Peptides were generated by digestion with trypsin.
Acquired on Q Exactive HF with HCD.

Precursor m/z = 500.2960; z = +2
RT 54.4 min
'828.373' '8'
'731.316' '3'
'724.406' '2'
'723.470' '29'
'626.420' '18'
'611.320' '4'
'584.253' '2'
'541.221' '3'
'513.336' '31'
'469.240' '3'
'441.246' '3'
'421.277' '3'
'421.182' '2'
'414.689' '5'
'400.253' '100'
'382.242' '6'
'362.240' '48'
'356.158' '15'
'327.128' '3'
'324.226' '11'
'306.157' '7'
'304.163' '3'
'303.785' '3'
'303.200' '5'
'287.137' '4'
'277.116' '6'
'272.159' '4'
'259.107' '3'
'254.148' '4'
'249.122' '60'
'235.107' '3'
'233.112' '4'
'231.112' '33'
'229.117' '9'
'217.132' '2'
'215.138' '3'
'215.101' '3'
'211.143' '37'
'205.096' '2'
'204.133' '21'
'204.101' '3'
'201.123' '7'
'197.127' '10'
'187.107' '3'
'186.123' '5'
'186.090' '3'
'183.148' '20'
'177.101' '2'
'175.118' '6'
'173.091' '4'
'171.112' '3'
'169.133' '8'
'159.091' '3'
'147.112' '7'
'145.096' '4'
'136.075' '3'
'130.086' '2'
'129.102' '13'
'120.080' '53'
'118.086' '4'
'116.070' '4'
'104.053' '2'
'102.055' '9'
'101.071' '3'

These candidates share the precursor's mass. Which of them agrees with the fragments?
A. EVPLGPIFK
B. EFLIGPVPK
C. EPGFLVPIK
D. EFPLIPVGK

D fits best. For the b and y ions, the match counts are 2 for A, 4 for B, 1 for C and 9 for D.

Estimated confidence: 0.99
Fragment annotation:
| m/z | ion |
|---|---|
| 102.055 | a1 |
| 120.080 | F immonium |
| 129.102 | y1-H2O |
| 130.086 | y1-NH3 |
| 147.112 | y1 |
| 169.133 | int(PV-CO) |
| 183.148 | int(PL-CO) |
| 186.123 | y2-H2O |
| 187.107 | y2-NH3 |
| 197.127 | int(PV) |
| 204.133 | y2 |
| 211.143 | int(PL) |
| 249.122 | a2 |
| 254.148 | int(PVG) |
| 259.107 | b2-H2O |
| 277.116 | b2 |
| 303.200 | y3 |
| 324.226 | int(PLI) |
| 356.158 | b3-H2O |
| 362.240 | y7^2 |
| 382.242 | y4-H2O |
| 400.253 | y4 |
| 421.277 | int(PLIP) |
| 469.240 | b4-H2O |
| 513.336 | y5 |
| 626.420 | y6 |
| 723.470 | y7 |